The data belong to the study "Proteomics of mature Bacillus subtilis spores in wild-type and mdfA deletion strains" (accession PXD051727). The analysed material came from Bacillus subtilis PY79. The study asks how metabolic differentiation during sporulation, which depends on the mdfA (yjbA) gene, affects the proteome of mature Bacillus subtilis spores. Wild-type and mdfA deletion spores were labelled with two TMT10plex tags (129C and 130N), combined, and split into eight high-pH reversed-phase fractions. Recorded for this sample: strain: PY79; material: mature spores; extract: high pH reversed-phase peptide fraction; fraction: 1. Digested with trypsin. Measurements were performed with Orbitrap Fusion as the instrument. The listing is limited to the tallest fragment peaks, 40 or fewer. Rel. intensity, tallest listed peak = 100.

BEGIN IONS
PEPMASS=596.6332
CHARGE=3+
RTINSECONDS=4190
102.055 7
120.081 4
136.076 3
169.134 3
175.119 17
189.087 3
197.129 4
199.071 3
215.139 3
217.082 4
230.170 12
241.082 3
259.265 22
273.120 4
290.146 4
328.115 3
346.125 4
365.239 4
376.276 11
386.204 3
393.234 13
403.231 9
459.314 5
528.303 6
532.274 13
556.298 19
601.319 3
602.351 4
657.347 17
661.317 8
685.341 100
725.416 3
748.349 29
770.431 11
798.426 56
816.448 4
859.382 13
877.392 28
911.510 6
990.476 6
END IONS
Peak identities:
- 175.119: y1 +R
- 290.146: y2 +D
- 403.231: y3 +L
- 532.274: y4 +E
- 661.317: y5 +E
- 748.349: y6 +S
- 877.392: y7 +E
- 990.476: y8 +I
- 393.234: b1 +[+229.1629]-Y
- 556.298: b2 +Y
- 685.341: b3 +E
- 798.426: b4 +L
- 911.510: b5 +I
- 273.120: y2-NH3
- 386.204: y3-NH3
- 859.382: y7-H2O
- 365.239: a1
- 528.303: a2
- 657.347: a3
- 770.431: a4
- 189.087: ES-CO internal
- 199.071: ES-H2O internal
- 217.082: ES internal
- 328.115: ESE-H2O internal
- 346.125: ESE internal
- 102.055: Imm-E
- 136.076: Imm-Y
- 230.170: cleaved tag
Leading candidate: [+229.1629]-YYELIESEELDR
Estimated probability: 0.99
Mods: a TMT 6/10/11-plex tag on the N-terminus
Molecular formula: C77[13C]4H123N16[15N]O28
Calculated monoisotopic mass: 1786.8828 Da
Matched intensity: 86%
Protein match: Tryptophan--tRNA ligase (trpS, P21656)
Protein positions: 288-299
Protein's organism: Bacillus subtilis
Neutral mass: 1786.878 Da
Residues the ladder does not order: none